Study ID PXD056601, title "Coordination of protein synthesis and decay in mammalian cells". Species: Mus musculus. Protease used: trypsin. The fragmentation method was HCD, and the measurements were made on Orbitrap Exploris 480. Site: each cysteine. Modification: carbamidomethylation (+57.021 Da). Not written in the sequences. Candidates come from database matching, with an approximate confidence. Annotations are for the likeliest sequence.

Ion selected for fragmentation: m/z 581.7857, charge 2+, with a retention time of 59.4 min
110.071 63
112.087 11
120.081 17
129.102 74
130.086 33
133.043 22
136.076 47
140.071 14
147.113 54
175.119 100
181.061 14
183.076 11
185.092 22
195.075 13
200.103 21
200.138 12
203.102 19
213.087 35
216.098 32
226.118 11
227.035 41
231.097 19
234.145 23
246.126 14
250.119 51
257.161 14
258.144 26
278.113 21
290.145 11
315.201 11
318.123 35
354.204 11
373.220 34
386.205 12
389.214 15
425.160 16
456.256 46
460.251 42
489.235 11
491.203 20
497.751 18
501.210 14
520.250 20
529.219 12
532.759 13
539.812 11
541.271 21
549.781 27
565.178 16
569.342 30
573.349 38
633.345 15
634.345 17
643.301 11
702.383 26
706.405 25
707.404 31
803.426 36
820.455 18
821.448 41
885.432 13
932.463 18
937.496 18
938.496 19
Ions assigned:
112.09	R-NH3 immonium
175.12	y1
203.10	a2
213.09	b2-H2O
231.10	b2
290.15	y2
389.21	y3
460.25	y4
702.38	y6
803.43	y7
932.46	y8
Sequences that fit:
- ETETELAVDR (prob. 0.99)
Modifications: none | Formula: C47H79N13O21 | Calculated mass: 1161.5513 Da | Precursor mass error: +4.7 ppm | Explained intensity: 21% | Cleavages seen: 7 of 9 | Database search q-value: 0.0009 | From protein: Coordinator of PRMT5 and differentiation stimulator (Coprs, Q9CQ13) | Protein positions: 35-44 | Measured neutral mass: 1161.557 Da